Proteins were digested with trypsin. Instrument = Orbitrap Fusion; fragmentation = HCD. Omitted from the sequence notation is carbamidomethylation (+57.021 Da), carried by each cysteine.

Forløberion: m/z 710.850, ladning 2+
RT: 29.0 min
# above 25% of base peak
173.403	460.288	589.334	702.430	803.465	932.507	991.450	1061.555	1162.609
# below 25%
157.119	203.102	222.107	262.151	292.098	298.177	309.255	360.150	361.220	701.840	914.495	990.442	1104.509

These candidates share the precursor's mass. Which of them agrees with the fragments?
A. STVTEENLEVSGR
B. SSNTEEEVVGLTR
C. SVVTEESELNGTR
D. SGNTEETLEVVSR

Final answer: D, SGNTEETLEVVSR. b and y ions matched: 0 for A, 0 for B, 0 for C and 9 for D.

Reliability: almost certain, 99%
Peak identities: 262.151 = y2 | 361.220 = y3 | 460.288 = y4 | 589.334 = y5 | 803.465 = y7 | 932.507 = y8 | 1061.555 = y9 | 1162.609 = y10 | 360.150 = b4 | 914.495 = y8-H2O | 701.840 = p-H2O^2